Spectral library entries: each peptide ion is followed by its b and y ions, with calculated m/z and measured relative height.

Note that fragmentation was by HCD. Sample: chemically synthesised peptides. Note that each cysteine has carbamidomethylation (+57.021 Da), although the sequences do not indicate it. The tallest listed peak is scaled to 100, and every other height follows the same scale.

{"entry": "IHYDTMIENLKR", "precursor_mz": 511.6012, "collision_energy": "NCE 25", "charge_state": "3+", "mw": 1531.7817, "mass_to_charge": [175.119, 251.150, 265.674, 303.214, 330.195, 386.737, 414.214, 416.298, 452.258, 502.781, 529.241, 530.341, 560.295, 630.288, 641.827, 659.383, 710.356, 761.329, 772.468, 874.413, 903.508, 1003.455, 1004.556, 1119.583], "intensity": [6, 37, 5, 4, 3, 6, 4, 4, 3, 13, 2, 14, 11, 8, 100, 28, 13, 18, 12, 4, 3, 2, 2, 1], "annotation": ["y1", "b2", "y4^2+", "y2", "y5^2+", "y6^2+", "b3", "y3", "y7^2+", "y8^2+", "b4", "y4", "y9^2+", "b5", "y10^2+", "y5", "y11^2+", "b6", "y6", "b7", "y7", "b8", "y8", "y9"]}

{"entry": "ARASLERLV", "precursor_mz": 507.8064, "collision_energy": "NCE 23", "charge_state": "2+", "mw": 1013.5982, "mass_to_charge": [118.086, 228.146, 387.271, 392.725, 449.267, 472.288, 499.299, 516.314, 628.341, 716.430, 787.467], "intensity": [12, 25, 30, 88, 39, 13, 100, 14, 38, 25, 84], "annotation": ["y1", "b2", "y3", "b7^2+", "b8^2+", "y8^2+", "b5", "y4", "b6", "y6", "y7"]}

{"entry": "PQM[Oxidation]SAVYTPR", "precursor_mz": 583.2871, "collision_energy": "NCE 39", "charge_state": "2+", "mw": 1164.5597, "mass_to_charge": [175.119, 226.119, 272.172, 373.154, 373.219, 536.283, 630.292, 635.351, 706.388, 793.420, 940.456, 1068.514], "intensity": [81, 100, 25, 9, 13, 56, 8, 44, 35, 75, 27, 11], "annotation": ["y1", "b2", "y2", "b3", "y3", "y4", "b6", "y5", "y6", "y7", "y8", "y9"]}

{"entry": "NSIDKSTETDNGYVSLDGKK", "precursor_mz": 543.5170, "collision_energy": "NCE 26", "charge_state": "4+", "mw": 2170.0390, "mass_to_charge": [147.113, 202.082, 315.166, 324.190, 332.229, 373.724, 399.203, 447.256, 483.766, 540.788, 560.340, 581.292, 598.301, 619.634, 631.778, 645.320, 647.372, 648.825, 657.329, 686.339, 713.346, 746.441, 807.386, 909.504, 928.947, 966.525], "intensity": [17, 35, 10, 19, 10, 20, 6, 21, 14, 17, 19, 15, 27, 51, 30, 16, 100, 63, 73, 46, 23, 52, 17, 8, 10, 7], "annotation": ["y1", "b2", "b3", "y6^2+", "y3", "y7^2+", "y11^3+", "y4", "y9^2+", "y10^2+", "y5", "y16^3+", "y11^2+", "y17^3+", "b12^2+", "b6", "y6", "y12^2+", "y18^3+", "y19^3+", "y13^2+", "y7", "y15^2+", "y8", "y17^2+", "y9"]}

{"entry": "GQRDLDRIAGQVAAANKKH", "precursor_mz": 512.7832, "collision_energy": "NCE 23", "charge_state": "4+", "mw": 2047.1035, "mass_to_charge": [156.077, 508.274, 512.288, 513.278, 526.310, 531.306, 597.347, 605.818, 631.685, 655.352, 668.384, 690.871, 726.389], "intensity": [6, 4, 6, 100, 1, 2, 2, 7, 12, 5, 3, 2, 1], "annotation": ["y1", "b15^3+", "y10^2+", "b9^2+", "y4", "y15^3+", "y5", "b11^2+", "b18^3+", "b12^2+", "y6", "b13^2+", "b14^2+"]}

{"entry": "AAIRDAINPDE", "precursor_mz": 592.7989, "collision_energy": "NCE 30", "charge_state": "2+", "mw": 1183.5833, "mass_to_charge": [143.081, 148.060, 263.087, 360.140, 412.267, 413.233, 461.759, 474.183, 527.294, 598.331, 711.415, 825.458, 929.432, 1037.537], "intensity": [3, 4, 7, 70, 2, 3, 2, 9, 3, 7, 35, 100, 2, 7], "annotation": ["b2", "y1", "y2", "y3", "b4", "b8^2+", "b9^2+", "y4", "b5", "b6", "b7", "b8", "y8", "b10"]}

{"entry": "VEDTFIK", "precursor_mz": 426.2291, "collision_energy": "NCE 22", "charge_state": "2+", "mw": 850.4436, "mass_to_charge": [147.113, 229.118, 260.197, 344.145, 407.265, 508.313, 592.261, 623.340, 752.383], "intensity": [6, 41, 3, 3, 2, 8, 2, 100, 86], "annotation": ["y1", "b2", "y2", "b3", "y3", "y4", "b5", "y5", "y6"]}

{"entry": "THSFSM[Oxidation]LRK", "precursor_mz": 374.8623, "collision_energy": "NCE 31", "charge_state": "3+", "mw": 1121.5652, "mass_to_charge": [147.113, 208.653, 239.114, 282.170, 303.214, 325.686, 326.146, 399.221, 416.298, 442.737, 473.214, 511.266, 560.246, 563.333, 650.365, 797.434], "intensity": [33, 4, 100, 4, 25, 17, 19, 15, 54, 22, 6, 6, 7, 12, 49, 4], "annotation": ["y1", "y3^2+", "b2", "y4^2+", "y2", "y5^2+", "b3", "y6^2+", "y3", "y7^2+", "b4", "y8^2+", "b5", "y4", "y5", "y6"]}